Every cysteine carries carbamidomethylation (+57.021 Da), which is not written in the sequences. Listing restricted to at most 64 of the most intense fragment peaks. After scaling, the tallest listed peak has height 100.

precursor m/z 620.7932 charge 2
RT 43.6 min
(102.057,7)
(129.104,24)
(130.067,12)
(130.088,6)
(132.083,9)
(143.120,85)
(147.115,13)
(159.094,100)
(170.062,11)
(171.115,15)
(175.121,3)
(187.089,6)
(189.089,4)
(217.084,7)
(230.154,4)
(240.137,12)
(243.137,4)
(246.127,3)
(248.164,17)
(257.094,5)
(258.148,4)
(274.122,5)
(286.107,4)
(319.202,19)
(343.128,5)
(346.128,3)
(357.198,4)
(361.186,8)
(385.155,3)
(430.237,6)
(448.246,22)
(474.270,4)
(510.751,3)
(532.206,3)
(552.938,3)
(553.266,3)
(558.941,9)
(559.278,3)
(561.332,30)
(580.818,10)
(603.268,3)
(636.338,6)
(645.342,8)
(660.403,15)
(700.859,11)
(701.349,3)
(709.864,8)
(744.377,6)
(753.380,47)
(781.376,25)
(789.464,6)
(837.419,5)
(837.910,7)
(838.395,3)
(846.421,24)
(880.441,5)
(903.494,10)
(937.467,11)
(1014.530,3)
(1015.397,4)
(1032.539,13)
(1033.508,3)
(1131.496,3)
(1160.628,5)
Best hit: DSTGVCFIGER, probability 0.90
Elemental formula: C51H81N15O19S | Monoisotopic mass: 1239.5554 Da | Error: +13.3 ppm | Explained intensity: 10% | Backbone bonds with an ion: 6 of 10
Ions assigned:
(102.057,7) immonium E
(129.104,24) n/a
(130.067,12) n/a
(130.088,6) n/a
(132.083,9) n/a
(143.120,85) n/a
(147.115,13) n/a
(159.094,100) n/a
(170.062,11) n/a
(171.115,15) n/a
(175.121,3) y1
(187.089,6) n/a
(189.089,4) n/a
(217.084,7) n/a
(230.154,4) n/a
(240.137,12) n/a
(243.137,4) n/a
(246.127,3) n/a
(248.164,17) n/a
(257.094,5) n/a
(258.148,4) n/a
(274.122,5) n/a
(286.107,4) b3-H2O
(319.202,19) n/a
(343.128,5) b4-H2O
(346.128,3) n/a
(357.198,4) n/a
(361.186,8) y3
(385.155,3) n/a
(430.237,6) n/a
(448.246,22) n/a
(474.270,4) y4
(510.751,3) y9-H2O^2
(532.206,3) n/a
(552.938,3) n/a
(553.266,3) n/a
(558.941,9) n/a
(559.278,3) n/a
(561.332,30) n/a
(580.818,10) n/a
(603.268,3) n/a
(636.338,6) n/a
(645.342,8) n/a
(660.403,15) n/a
(700.859,11) n/a
(701.349,3) n/a
(709.864,8) n/a
(744.377,6) n/a
(753.380,47) n/a
(781.376,25) y6
(789.464,6) n/a
(837.419,5) n/a
(837.910,7) n/a
(838.395,3) n/a
(846.421,24) n/a
(880.441,5) y7
(903.494,10) n/a
(937.467,11) y8
(1014.530,3) n/a
(1015.397,4) n/a
(1032.539,13) n/a
(1033.508,3) n/a
(1131.496,3) n/a
(1160.628,5) n/a
Further peaks fit a co-eluting peptide: GIWSEEKENEVIEATK, charge 3, m/z 621.32; its peaks: y1 147.115, b2 171.115, y2 248.164, y3 319.202, b3 357.198, y4 448.246, y5 561.332, y6 660.403, y10 1160.628

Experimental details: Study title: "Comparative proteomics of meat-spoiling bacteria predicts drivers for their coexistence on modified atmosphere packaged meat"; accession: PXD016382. Sample details: material: bacterial cells; medium: meat simulation medium; time: exponential growth phase. Digestion was done with trypsin. Fragment spectra were generated by HCD and measured on Q Exactive HF-X.